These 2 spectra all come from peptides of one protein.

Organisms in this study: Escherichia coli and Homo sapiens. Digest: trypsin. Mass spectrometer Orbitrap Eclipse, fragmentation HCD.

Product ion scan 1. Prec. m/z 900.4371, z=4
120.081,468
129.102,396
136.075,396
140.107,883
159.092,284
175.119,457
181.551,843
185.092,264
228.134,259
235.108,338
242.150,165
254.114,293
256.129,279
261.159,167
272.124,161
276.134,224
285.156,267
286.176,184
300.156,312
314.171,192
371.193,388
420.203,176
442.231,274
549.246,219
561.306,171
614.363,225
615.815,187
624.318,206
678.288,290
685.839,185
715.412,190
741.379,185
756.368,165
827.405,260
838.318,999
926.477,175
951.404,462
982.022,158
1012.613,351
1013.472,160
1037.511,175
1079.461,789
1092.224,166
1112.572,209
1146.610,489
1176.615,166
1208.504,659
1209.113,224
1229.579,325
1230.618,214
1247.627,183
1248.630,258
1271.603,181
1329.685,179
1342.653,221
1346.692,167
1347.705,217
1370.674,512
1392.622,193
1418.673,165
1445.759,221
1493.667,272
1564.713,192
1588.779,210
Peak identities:
ion	m/z
y6	838.318
y9	1079.461
y10	1208.504
imm. F	120.081
y7	951.404
y1	175.119
a2	129.102
imm. Y	136.075
int K[Propionyl]EG	371.193
y5	678.288
imm. W	159.092
int K[Propionyl]EGA	442.231
y12	1493.667
b3	285.156
int VQ	228.134
b11 isotope	1248.630
int FQ	276.134
b13	1445.759
y4	549.246
b12 isotope	1347.705
b11(2+)	624.318
y11	1392.622
int K[Propionyl]E	314.171
y13	1564.713
int TK[Propionyl]	286.176
b11	1247.627
y3	420.203
b5	561.306
b12	1346.692
int GAL	242.150
Top hit: GVQYLNEIKDSVVAGFQWATK[Propionyl]EGALC[Carbamidomethyl]EENMR
Estimated confidence: 0.90

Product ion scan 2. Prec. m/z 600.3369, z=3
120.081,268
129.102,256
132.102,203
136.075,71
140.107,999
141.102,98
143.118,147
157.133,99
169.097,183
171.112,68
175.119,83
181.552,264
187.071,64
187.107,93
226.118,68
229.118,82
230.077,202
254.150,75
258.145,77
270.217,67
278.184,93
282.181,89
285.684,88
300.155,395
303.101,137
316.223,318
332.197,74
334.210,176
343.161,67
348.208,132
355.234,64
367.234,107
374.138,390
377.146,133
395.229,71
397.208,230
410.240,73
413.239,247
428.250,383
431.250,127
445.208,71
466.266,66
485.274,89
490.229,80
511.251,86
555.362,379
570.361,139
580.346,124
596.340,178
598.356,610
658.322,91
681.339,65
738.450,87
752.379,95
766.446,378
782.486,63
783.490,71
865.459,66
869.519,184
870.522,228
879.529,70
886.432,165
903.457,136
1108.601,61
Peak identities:
ion	m/z
b6	598.356
int EGI	300.155
b4	428.250
b8	766.446
y2	316.223
imm. F	120.081
y3-H2O	413.239
int EGIP	397.208
y1	132.102
a2	143.118
a6	570.361
int DNF	377.146
b7(2+)	348.208
y3	431.250
b6-H2O	580.346
b3-H2O(2+)	141.102
int PALDNF	658.322
b3-NH3	282.181
b5	485.274
a8	738.450
int PALDN	511.251
int LDNF	490.229
b4-H2O	410.240
b9	879.529
b2	171.112
int LDN	343.161
b11	1108.601
Top hit: GLKEGIPALDNFLDK[Propionyl]L
Estimated confidence: 0.90

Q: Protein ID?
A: Elongation factor 2 (EEF2, P13639, Homo sapiens).

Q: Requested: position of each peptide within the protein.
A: GVQYLNEIKDSVVAGFQWATKEGALCEENMR (668-698), GLKEGIPALDNFLDKL (843-858).

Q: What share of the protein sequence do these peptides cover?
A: 47 of its 858 residues (5%).